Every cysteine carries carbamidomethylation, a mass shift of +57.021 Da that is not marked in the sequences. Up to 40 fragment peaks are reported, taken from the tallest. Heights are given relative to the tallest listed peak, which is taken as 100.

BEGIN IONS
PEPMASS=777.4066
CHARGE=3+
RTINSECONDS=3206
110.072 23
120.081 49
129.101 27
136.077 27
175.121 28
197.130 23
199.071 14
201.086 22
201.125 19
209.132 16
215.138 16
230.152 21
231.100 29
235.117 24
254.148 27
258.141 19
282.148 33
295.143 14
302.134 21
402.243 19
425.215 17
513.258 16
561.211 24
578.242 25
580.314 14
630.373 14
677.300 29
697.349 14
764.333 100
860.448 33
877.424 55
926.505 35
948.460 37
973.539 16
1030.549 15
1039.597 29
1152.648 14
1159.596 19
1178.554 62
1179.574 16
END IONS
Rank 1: KTPSPSLSQLITEALSVCQDR (very strong, 99%)
Molecular formula: C98H168N28O35S | Monoisotopic mass: 2329.1948 Da | Precursor mass error: +1.4 ppm | Share of listed intensity explained: 60% | Backbone bonds with an ion: 10 of 20 | Protein: H15 domain-containing protein (G1TQ05) | Organism: Oryctolagus cuniculus | Order not fixed by the main ion series: K1-T2, P3-Q9, T12-E13, C18-D20
Fragment annotation: y_1 (175.121); internal-IT-H2O (197.130); internal-EA (201.086); internal-SL (201.125); internal-IT (215.138); b_2 (230.152); internal-TE (231.100); internal-PSP (282.148); internal-TEA (302.134); y_4-NH3 (561.211); y_4 (578.242); b_6-H2O (580.314); y_5 (677.300); y_6 (764.333); y_7 (877.424); b_9 (926.505); y_8 (948.460); b_10 (1039.597); b_11 (1152.648); y_10 (1178.554)

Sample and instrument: The specimen is from Oryctolagus cuniculus cuniculus. Sample details: strain: paternal line R; material: spermatozoa. Digestion enzyme: trypsin. MS used: TripleTOF 5600.